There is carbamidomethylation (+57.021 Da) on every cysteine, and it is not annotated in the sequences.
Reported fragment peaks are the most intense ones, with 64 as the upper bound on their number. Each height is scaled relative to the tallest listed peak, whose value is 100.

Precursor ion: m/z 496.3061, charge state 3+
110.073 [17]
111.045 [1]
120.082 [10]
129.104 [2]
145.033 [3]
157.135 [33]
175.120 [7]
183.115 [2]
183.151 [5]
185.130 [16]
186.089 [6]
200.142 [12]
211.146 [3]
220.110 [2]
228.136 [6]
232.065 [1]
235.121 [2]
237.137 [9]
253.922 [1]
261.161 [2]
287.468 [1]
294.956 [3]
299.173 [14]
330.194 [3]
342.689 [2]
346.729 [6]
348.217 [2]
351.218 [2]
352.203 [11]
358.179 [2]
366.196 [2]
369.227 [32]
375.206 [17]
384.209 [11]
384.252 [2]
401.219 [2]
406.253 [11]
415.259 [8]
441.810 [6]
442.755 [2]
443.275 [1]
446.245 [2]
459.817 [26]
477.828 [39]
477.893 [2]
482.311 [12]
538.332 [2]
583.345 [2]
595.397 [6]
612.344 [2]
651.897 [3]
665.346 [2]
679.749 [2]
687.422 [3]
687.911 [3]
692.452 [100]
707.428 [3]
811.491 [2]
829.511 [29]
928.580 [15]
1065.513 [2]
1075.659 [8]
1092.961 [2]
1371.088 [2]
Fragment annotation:
- y1 +R, 175.120
- y3 +PP, 369.227
- y4 +L, 482.311
- y5 +L, 595.397
- y6 +P, 692.452
- y6++, 346.729
- y7 +H, 829.511
- y7++, 415.259
- y8 +V, 928.580
- y9 +F, 1075.659
- y9++, 538.332
- y11++ +NL, 651.897
- b2 +LA, 185.130
- b3 +N, 299.173
- y3-H2O, 351.218
- y3-NH3, 352.203
- a2, 157.135
- internal-PL-CO, 183.151
- internal-AN, 186.089
- internal-NL-CO, 200.142
- internal-PL, 211.146
- internal-NL, 228.136
- internal-HP, 235.121
- internal-VH, 237.137
- internal-LF, 261.161
- internal-NLF, 375.206
- internal-FVH, 384.209
- internal-ANLF, 446.245
- immonium H, 110.073
- immonium F, 120.082
Putative peptide: LANLFVHPLLPPR
Reliability: 0.99
Modified residues: none; Elemental formula: C72H115N19O15; Mass error: +9.7 ppm; Explained intensity: 74%; Taxon: Homo sapiens; Precursor neutral mass: 1485.896 Da; Residues the ladder does not order: L1-A2

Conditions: Origin (species): Homo sapiens. Spectra were acquired by HCD fragmentation.